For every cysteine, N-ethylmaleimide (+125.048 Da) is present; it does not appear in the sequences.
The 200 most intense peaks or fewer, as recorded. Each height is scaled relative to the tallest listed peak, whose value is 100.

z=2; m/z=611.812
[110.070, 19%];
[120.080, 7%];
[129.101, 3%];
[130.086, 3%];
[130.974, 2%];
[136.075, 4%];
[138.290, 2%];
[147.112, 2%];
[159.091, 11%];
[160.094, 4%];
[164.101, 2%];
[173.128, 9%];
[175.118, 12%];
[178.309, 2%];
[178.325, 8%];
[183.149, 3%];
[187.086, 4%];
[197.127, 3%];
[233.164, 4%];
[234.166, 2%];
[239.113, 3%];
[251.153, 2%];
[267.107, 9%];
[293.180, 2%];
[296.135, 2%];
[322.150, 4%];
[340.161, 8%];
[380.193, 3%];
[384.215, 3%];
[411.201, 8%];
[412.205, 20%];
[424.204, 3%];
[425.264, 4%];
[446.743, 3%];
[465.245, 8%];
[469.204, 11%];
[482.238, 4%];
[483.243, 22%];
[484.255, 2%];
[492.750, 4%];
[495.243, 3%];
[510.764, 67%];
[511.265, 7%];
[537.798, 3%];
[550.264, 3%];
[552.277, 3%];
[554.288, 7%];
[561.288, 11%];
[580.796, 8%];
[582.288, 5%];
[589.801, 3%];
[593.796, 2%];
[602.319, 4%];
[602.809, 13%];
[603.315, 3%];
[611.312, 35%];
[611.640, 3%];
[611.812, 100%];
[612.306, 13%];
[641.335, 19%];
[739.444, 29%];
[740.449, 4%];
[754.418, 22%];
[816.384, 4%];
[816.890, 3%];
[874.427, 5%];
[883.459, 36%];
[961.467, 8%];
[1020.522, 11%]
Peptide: TTHELSEIHR - 99%
Calculated monoisotopic mass: 1221.6102 Da
Bond coverage: 7 of 9
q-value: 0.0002
Observed mass: 1221.609 Da
Residues whose order the peaks leave open: S6-E7, I8-H9
Peak identities: 611.812 -> p^2+, 510.764 -> y8^2+, 883.459 -> y7, 754.418 -> y6, 641.335 -> y5, 110.070 -> Imm-H, 602.809 -> p-H2O^2+, 175.118 -> y1, 1020.522 -> y8, 469.204 -> b4, 561.288 -> y9^2+, 267.107 -> int(HE), 340.161 -> b3, 511.265 -> y8^2+ 13C, 554.288 -> a5, 582.288 -> b5, 322.150 -> b3-H2O, 425.264 -> y3, 239.113 -> int(TH), 380.193 -> int(HEL), 603.315 -> p-H2O^2+ 13C, 552.277 -> y9-H2O^2+

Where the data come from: Organisms in this study: Yarrowia lipolytica and Rhodotorula toruloides. The sample: strain: IFO0880; material: cells; method: label-free data-dependent acquisition, Orbitrap Fusion Lumos. Digest: trypsin. Frag. method: HCD.